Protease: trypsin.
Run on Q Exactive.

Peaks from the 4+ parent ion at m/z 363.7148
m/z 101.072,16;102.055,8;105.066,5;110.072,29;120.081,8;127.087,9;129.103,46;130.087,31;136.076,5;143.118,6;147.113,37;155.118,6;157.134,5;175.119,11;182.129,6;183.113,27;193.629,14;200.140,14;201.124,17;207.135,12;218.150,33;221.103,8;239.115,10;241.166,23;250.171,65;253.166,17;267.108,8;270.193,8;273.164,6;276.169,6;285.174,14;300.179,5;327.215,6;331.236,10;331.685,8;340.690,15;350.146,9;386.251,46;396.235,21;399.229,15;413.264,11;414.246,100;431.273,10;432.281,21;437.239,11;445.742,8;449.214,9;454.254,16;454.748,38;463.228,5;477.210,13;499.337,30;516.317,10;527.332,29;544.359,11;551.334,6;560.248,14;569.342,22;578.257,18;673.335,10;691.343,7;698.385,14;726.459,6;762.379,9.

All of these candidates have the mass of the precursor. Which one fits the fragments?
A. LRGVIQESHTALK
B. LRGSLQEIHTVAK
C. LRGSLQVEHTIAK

Pick C, LRGSLQVEHTIAK.

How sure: 99%
Fragment ions: 147.113 [y1], 218.150 [y2], 331.236 [y3], 432.281 [y4], 569.342 [y5], 285.174 [y5 2+], 698.385 [y6], 399.229 [y7 2+], 270.193 [b2], 327.215 [b3], 414.246 [b4], 527.332 [b5], 129.103 [y1-H2O], 130.087 [y1-NH3], 200.140 [y2-H2O], 201.124 [y2-NH3], 551.334 [y5-H2O], 276.169 [y5-H2O 2+], 340.690 [y6-H2O 2+], 454.254 [y8-H2O 2+], 454.748 [y8-NH3 2+], 253.166 [b2-NH3], 127.087 [b2-NH3 2+], 396.235 [b4-H2O], 386.251 [a4], 499.337 [a5], 221.103 [int. HT-H2O], 239.115 [int. HT], 267.108 [int. EH], 101.072 [imm. Q], 102.055 [imm. E], 110.072 [imm. H]